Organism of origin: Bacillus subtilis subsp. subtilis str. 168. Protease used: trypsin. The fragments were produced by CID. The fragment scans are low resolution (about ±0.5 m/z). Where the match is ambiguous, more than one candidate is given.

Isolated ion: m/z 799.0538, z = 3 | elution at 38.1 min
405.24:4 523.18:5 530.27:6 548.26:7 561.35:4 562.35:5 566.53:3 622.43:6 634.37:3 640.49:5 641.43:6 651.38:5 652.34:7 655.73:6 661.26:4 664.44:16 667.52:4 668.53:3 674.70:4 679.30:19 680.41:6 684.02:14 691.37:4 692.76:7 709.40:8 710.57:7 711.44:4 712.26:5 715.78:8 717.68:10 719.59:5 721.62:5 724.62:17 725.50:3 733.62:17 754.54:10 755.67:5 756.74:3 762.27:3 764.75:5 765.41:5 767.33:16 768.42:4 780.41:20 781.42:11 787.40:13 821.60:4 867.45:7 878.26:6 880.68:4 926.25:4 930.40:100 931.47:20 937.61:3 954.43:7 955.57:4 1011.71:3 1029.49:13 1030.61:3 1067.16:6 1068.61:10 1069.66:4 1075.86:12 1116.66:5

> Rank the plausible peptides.
MNPKGIILSGGPNSVYDENSFR [near certain, 99%]

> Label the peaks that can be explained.
523.18 y4
652.34 y5
767.33 y6
930.40 y7
1029.49 y8
664.44 y11²⁺
1075.86 y20²⁺
717.68 y20³⁺
641.43 b6
754.54 b7
867.45 b8
1011.71 b10
1068.61 b11
640.49 b13²⁺
733.62 b15²⁺
724.62 b15-H2O²⁺
684.02 b14²⁺ or y12-H2O²⁺
755.67 b7 isotope
768.42 y6 isotope
931.47 y7 isotope
1030.61 y8 isotope
1069.66 b11 isotope

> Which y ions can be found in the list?
y4, y5, y6, y7, y8, y11 and y20.

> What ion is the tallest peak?
m/z: 930.40 | Ion: y7 | Description: the last 7 residues (YDENSFR), charge 1+

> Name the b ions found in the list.
b6, b7, b8, b10, b11, b13 and b15.

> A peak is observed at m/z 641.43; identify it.
m/z 641.43 is assigned as b6, that is, the first 6 residues (MNPKGI), charge 1+.